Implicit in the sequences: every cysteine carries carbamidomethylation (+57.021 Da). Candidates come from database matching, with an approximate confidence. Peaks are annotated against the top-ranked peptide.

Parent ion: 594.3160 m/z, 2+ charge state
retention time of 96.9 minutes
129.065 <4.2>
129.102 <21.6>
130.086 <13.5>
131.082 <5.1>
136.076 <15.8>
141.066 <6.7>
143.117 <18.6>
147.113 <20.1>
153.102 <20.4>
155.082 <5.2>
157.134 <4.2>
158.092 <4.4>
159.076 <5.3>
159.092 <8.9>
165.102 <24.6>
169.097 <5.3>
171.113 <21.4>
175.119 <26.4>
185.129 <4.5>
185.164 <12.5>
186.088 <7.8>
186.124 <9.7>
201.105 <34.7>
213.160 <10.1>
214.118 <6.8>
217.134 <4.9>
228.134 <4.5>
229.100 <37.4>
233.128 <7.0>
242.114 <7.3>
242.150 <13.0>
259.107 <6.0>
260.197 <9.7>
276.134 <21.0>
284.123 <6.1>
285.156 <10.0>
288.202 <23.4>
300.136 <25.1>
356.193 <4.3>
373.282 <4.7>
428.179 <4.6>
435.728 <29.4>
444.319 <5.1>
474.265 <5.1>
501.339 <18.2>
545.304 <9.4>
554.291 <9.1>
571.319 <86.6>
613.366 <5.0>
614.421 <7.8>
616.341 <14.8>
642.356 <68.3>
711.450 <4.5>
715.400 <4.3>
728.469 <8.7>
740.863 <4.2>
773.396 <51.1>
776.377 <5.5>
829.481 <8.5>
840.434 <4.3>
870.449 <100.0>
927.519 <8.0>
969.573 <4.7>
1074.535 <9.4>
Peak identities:
175.119  y1
288.202  y2
474.265  y4
571.319  y5
642.356  y6
773.396  y7
870.449  y8
435.728  y8 2+
1074.535  y10
171.113  b2
158.092  y1-NH3
554.291  y5-NH3
153.102  b2-H2O
143.117  a2
155.082  PG internal
169.097  AP internal
201.105  PM-CO internal
229.100  PM internal
284.123  PGE internal
300.136  PMA internal
Match: LGFPMAPGELR
How sure: near certain, 99%
Modified residues: none; Theoretical neutral mass: 1186.6169 Da; Measured neutral mass: 1186.617 Da

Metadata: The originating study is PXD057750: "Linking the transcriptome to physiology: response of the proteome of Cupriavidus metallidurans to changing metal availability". This sample is of Cupriavidus metallidurans CH34 origin. Sample details: medium: Tris-buffered mineral salt medium with sodium gluconate. The peptides come from proteins digested with trypsin. Run on Orbitrap Exploris 480, fragmented with HCD.